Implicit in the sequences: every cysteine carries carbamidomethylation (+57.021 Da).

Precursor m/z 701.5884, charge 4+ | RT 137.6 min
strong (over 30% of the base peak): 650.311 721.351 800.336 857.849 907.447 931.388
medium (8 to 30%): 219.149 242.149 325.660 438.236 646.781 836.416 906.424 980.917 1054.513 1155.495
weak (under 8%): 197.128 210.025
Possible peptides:
1. ILHEDLDAFMSKPQSNAGQAPDGYAK - good, 90%
Chemical formula: C122H187N33O41S | Monoisotopic mass: 2802.3283 Da | Intensity explained: 52% | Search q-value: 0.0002 | From protein: Dihydrolipoamide acetyltransferase component of pyruvate dehydrogenase complex (bkdB, Q88EQ0) | Neutral mass: 2802.324 Da
Labelled peaks:
325.660  y6++
438.236  y4
650.311  y6
721.351  y7
836.416  b7
906.424  y9
907.447  b8
1054.513  b9

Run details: Organism of origin: Pseudomonas putida KT2440. Sample conditions: strain: PaW85 (KT2440 isogenic); material: whole cells; genotype: truA deletion; medium: M9 glucose + casamino acids; time: mid-log phase. Peptides were produced with trypsin as the protease. Run on LTQ Orbitrap XL.